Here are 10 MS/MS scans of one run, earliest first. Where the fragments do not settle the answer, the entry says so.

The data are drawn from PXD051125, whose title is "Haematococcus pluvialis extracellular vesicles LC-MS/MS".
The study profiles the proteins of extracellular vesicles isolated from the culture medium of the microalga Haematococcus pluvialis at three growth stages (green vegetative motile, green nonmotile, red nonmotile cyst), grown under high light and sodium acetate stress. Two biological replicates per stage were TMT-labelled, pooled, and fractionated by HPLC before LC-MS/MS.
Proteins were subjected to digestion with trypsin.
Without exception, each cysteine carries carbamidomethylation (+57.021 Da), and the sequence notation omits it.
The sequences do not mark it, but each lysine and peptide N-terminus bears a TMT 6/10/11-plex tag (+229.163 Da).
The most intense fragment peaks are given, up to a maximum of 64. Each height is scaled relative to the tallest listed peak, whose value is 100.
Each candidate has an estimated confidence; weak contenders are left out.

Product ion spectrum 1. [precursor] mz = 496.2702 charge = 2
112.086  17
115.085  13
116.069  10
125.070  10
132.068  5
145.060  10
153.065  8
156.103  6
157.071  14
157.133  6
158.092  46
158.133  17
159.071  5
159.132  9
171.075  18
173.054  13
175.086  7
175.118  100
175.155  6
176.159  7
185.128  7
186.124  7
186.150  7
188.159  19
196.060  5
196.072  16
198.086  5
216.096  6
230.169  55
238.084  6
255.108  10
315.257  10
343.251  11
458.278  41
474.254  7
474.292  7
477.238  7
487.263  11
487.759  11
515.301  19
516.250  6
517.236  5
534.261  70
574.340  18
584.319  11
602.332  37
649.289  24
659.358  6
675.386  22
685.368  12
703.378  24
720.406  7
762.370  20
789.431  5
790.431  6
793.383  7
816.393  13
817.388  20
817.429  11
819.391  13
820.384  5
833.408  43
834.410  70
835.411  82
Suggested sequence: LDGSTNR
Probability correct: 85%
PTMs: only the fixed ones
Bonds covered: 6 of 6
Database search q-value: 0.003
Measured neutral mass: 990.526 Da
Peak identities:
- immonium R-NH3, 112.086
- int. GS, 145.060
- y1-NH3, 158.092
- int. DG, 173.054
- y1, 175.118
- int. TN-H2O, 198.086
- int. TN, 216.096
- cleaved tag, 230.169
- a1, 315.257
- b1, 343.251
- b2, 458.278
- y4, 477.238
- p-H2O++, 487.263
- p-NH3++, 487.759
- b3, 515.301
- y5-H2O, 516.250
- y5-NH3, 517.236
- y5, 534.261
- a4, 574.340
- b4-H2O, 584.319
- b4, 602.332
- y6, 649.289
- a5, 675.386
- b5-H2O, 685.368
- b5, 703.378
- a6, 789.431
- b6, 817.429

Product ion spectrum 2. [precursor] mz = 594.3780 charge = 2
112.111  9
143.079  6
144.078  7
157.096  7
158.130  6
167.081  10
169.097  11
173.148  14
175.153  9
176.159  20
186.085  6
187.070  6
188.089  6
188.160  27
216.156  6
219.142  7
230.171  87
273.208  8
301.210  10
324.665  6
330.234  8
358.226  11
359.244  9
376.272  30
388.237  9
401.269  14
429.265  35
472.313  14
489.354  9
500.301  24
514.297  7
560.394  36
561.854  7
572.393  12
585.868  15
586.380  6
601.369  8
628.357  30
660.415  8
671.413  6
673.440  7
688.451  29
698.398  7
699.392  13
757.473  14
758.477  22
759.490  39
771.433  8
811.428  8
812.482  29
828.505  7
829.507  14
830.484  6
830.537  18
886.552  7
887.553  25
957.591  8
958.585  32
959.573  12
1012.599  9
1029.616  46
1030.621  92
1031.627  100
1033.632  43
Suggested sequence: AGAAQALK
Probability correct: 95%
PTMs: only the fixed ones
Bonds covered: 7 of 7
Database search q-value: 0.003
Measured neutral mass: 1186.741 Da
Peak identities:
- cleaved tag, 230.171
- a1, 273.208
- b1, 301.210
- a2, 330.234
- b2, 358.226
- y1-NH3, 359.244
- y1, 376.272
- a3, 401.269
- b3, 429.265
- y2, 489.354
- b4, 500.301
- y3, 560.394
- p-NH3++, 585.868
- b5, 628.357
- y4, 688.451
- b6, 699.392
- y5, 759.490
- b7, 812.482
- y6, 830.537
- y7, 887.553

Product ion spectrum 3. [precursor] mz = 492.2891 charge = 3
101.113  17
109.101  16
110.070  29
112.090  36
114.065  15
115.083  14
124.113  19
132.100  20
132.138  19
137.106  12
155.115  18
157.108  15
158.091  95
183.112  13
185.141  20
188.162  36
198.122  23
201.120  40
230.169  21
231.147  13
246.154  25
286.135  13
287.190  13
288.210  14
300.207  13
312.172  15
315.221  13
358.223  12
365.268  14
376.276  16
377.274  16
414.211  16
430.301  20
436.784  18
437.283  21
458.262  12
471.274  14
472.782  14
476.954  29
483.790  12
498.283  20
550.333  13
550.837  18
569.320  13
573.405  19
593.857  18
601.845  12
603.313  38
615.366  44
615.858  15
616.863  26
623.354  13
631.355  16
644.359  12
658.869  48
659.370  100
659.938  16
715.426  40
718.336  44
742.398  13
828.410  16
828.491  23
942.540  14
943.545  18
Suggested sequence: none found
Measured neutral mass: 1473.845 Da

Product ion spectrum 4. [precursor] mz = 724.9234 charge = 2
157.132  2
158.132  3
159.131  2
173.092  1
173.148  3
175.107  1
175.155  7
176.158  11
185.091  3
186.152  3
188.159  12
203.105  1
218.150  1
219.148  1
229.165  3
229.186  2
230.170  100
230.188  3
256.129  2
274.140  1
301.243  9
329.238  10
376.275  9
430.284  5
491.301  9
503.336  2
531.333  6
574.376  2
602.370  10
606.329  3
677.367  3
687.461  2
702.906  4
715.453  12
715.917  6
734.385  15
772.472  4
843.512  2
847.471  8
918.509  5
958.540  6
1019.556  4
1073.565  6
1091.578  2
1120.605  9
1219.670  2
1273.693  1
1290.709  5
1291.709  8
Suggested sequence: TIASLQDDK
Probability correct: 50%
Could also be: TISALQDDK 25%
These differ by one swap of neighbours.
Measured neutral mass: 1447.832 Da
Peak identities (first sequence):
- cleaved tag, 230.170
- y1, 376.275
- y2, 491.301
- a4, 574.376
- b4, 602.370
- y3, 606.329
- a5, 687.461
- b5, 715.453
- p-H2O++, 715.917
- y4, 734.385
- b6, 843.512
- y5, 847.471
- b7, 958.540
- b8, 1073.565

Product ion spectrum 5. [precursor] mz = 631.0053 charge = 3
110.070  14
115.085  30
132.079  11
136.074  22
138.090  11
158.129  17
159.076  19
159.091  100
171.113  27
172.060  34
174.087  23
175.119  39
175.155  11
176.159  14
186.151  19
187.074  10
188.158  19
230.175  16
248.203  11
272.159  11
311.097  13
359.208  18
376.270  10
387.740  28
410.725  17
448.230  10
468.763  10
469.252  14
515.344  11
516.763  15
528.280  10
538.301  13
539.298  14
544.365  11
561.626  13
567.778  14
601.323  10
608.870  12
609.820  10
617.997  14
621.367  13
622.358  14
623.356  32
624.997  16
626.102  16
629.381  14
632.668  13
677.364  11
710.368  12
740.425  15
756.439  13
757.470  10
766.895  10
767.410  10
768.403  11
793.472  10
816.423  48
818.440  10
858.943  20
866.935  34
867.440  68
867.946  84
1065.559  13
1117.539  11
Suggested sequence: no confident match
Measured neutral mass: 1889.994 Da

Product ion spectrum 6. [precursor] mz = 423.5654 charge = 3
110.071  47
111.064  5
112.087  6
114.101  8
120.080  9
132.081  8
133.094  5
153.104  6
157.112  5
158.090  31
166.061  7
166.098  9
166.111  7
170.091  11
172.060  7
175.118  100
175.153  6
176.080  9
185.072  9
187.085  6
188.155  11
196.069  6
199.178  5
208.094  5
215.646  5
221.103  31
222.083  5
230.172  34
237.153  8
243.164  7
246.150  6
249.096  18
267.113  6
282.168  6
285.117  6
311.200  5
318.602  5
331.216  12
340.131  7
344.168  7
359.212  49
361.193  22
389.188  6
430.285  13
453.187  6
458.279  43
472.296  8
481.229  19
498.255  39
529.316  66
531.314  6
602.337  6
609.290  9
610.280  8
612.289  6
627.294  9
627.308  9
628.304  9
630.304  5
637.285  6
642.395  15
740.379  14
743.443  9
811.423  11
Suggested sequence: EVALEHWR
Probability correct: 90%
PTMs: only the fixed ones
Bonds covered: 7 of 7
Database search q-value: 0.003
Measured neutral mass: 1267.674 Da
Peak identities:
- immonium H, 110.071
- immonium R-NH3, 112.087
- y1-NH3, 158.090
- y1, 175.118
- a1, 331.216
- y2-NH3, 344.168
- b1, 359.212
- y2, 361.193
- a2, 430.285
- int. EHW, 453.187
- b2, 458.279
- y3-NH3, 481.229
- y3, 498.255
- b3, 529.316
- y4-H2O, 609.290
- y4, 627.294
- b4, 642.395
- y5, 740.379
- y6, 811.423

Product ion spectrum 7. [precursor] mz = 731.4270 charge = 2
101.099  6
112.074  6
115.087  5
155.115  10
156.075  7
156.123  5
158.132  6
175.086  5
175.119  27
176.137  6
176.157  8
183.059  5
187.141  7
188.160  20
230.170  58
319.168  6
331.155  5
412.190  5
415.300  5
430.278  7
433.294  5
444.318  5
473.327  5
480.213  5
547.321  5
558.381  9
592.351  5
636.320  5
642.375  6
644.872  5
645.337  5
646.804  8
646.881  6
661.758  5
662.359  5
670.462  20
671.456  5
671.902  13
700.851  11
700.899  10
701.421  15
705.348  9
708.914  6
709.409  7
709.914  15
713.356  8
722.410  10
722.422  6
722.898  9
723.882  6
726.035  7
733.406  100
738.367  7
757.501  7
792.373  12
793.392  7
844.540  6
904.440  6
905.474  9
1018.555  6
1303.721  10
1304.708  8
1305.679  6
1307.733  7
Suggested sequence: TILISSPTSASR
Probability correct: 85%
PTMs: only the fixed ones
Bonds covered: 6 of 11
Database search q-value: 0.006
Measured neutral mass: 1460.839 Da
Peak identities:
- y1, 175.119
- cleaved tag, 230.170
- b4, 670.462
- y7, 705.348
- p-H2O++, 722.422
- b5, 757.501
- y8, 792.373
- b6, 844.540
- y9, 905.474
- y10, 1018.555

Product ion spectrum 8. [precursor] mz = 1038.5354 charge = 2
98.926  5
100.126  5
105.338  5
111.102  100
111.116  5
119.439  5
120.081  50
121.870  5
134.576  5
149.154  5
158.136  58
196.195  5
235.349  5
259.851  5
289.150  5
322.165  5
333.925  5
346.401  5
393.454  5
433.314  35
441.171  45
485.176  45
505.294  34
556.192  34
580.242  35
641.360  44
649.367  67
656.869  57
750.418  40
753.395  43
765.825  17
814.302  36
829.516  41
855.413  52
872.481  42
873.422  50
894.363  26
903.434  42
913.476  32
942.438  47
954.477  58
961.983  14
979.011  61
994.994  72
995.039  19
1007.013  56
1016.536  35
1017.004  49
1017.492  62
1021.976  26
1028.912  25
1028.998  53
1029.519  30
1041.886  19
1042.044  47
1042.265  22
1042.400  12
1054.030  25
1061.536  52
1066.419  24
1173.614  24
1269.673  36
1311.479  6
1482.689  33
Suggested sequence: ENTSQNLFYTSEGK
Probability correct: 50%
Measured neutral mass: 2075.056 Da
Peak identities:
- immonium F, 120.081
- y4, 649.367
- y5, 750.418
- b6, 903.434
- y6, 913.476
- b7, 1016.536
- p-H2O++, 1029.519
- y8, 1173.614
- y9-H2O, 1269.673

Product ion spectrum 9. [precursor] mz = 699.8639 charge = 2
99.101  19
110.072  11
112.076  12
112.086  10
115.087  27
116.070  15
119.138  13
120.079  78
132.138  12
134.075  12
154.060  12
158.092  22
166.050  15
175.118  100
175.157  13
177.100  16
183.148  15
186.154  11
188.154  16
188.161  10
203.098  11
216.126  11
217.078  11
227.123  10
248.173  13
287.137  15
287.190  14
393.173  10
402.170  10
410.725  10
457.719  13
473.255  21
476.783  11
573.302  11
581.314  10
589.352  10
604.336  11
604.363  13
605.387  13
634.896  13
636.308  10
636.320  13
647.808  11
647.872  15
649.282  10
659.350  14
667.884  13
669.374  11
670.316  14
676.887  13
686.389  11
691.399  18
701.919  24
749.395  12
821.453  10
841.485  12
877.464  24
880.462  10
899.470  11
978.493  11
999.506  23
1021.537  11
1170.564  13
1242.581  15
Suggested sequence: GDAYLAGFAER
Probability correct: 85%
PTMs: only the fixed ones
Bonds covered: 6 of 10
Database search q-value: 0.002
Measured neutral mass: 1397.713 Da
Peak identities:
- immonium R-NH3, 112.086
- immonium F, 120.079
- y1-NH3, 158.092
- y1, 175.118
- y2-NH3, 287.137
- b1, 287.190
- b3, 473.255
- b4, 636.320
- b5, 749.395
- b7, 877.464

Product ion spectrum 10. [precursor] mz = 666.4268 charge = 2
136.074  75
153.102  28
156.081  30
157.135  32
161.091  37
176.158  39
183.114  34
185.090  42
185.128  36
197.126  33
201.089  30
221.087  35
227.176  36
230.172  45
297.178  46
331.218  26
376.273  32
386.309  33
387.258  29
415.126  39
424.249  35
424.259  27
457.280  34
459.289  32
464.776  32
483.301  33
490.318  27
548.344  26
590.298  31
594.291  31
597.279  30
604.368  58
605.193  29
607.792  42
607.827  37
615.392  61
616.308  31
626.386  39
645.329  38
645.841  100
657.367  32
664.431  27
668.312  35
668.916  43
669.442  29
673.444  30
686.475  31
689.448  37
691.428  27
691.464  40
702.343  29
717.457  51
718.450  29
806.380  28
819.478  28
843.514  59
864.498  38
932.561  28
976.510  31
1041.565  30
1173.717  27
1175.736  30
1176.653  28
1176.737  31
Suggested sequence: GIFGLPAAK
Probability correct: 30%
Measured neutral mass: 1330.839 Da
Peak identities:
- y1, 376.273
- b4, 604.368
- y4, 615.392
- a5, 689.448
- b5, 717.457
- y7, 932.561